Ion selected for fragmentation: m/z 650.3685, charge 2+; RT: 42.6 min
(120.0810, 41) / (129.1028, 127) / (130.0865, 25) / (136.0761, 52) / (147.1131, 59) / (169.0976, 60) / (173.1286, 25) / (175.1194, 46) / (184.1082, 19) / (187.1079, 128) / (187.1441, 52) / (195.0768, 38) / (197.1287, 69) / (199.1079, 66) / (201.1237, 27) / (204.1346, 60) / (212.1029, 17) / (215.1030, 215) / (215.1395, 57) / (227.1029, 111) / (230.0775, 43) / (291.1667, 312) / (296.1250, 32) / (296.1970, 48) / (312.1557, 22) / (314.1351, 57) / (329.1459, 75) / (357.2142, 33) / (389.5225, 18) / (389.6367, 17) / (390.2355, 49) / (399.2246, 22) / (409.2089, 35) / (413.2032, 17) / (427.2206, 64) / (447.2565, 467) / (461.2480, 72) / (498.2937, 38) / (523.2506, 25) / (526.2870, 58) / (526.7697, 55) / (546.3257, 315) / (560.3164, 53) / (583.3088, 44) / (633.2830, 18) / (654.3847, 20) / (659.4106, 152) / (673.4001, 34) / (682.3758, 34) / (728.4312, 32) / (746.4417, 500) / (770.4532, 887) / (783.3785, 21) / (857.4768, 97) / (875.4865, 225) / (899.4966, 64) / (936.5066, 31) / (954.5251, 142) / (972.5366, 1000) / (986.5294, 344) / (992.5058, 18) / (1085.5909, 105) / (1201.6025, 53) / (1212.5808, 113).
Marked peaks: 175.1194 (y1); 461.2480 (y4); 560.3164 (y5); 673.4001 (y6); 770.4532 (y7); 899.4966 (y8); 986.5294 (y9); 1085.5909 (y10); 215.1395 (b2); 197.1287 (b2-H2O); 296.1970 (b3-H2O); 187.1441 (a2); 296.1250 (internal SEP-H2O); 314.1351 (internal SEP); 413.2032 (internal VSEP); 427.2206 (internal SEPL)
Likeliest peptide: LTVSEPLVTGQR
Conf.: 99%
Calculated monoisotopic mass: 1298.7194 Da | Explained intensity: 28% | Precursor neutral mass: 1298.722 Da
Another precursor seems to contribute: VDNPESLVGVSGK (2+, m/z 650.84): 147.1131 (y1); 204.1346 (y2); 215.1030 (b2); 291.1667 (y3); 329.1459 (b3); 390.2355 (y4); 447.2565 (y5); 546.3257 (y6); 659.4106 (y7); 746.4417 (y8); 875.4865 (y9); 972.5366 (y10); 1201.6025 (y12)

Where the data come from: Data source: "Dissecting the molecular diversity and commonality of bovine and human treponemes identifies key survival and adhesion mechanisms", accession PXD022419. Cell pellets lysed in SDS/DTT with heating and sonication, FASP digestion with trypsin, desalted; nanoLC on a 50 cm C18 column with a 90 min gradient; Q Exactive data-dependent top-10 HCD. The sample: organism: Treponema phagedenis; material: cell pellet. Proteins were digested with trypsin. Measured on Q Exactive.